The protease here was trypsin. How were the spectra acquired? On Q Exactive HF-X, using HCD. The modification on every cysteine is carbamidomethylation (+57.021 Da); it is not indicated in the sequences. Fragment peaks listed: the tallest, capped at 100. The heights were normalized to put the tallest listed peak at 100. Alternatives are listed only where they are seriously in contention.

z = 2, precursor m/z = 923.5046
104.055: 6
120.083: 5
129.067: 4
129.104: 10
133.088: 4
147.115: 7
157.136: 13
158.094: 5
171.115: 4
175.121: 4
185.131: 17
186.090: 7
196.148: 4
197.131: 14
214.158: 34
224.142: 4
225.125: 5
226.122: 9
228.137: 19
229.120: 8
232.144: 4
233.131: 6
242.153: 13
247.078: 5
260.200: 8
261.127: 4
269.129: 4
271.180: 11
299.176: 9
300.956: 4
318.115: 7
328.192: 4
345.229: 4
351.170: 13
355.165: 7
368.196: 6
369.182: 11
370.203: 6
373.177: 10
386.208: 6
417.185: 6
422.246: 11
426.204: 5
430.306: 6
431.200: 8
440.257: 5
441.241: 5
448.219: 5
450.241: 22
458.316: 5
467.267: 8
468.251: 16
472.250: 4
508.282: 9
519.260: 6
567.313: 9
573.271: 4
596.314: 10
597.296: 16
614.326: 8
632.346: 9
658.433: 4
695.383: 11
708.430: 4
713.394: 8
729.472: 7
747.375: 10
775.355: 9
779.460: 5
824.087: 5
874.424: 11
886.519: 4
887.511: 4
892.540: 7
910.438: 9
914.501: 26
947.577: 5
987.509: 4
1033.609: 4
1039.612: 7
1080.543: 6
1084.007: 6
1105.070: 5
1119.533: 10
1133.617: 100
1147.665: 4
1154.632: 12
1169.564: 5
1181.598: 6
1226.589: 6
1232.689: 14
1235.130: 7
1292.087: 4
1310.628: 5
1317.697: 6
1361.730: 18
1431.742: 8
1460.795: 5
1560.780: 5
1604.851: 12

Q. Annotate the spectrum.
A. y1 +K (147.12), y2 +L (260.20), y4 +AV (430.31), y6 +FM (708.43), y7 +A (779.46), y10 +PQE (1133.62), y10 2+ (567.31), y11 +V (1232.69), y12 +E (1361.73), y13 +V (1460.80), y15 +GS (1604.85), b2 +QI (242.15), b3 +G (299.18), b4 +S (386.21), b6 +VE (614.33), b7 +V (713.39), y1-H2O (129.10), b2-H2O (224.14), b2-NH3 (225.13), b4-H2O (368.20), b4-NH3 (369.18), b5-H2O (467.27), b5-NH3 (468.25), b6-H2O (596.31), b6-NH3 (597.30), b7-H2O (695.38), a2 (214.16), a3 (271.18), precursor-H2O 2+ (914.50), int. IG (171.12), int. VP (197.13), int. PQ (226.12), int. VE (229.12), int. VEV (328.19), int. PQE (355.17), int. GSVE (373.18), int. PQEA (426.20), int. PQEAF (573.27), imm M (104.06), imm F (120.08)

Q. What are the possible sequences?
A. QIGSVEVPQEAFMAVLK
Estimated probability: 99%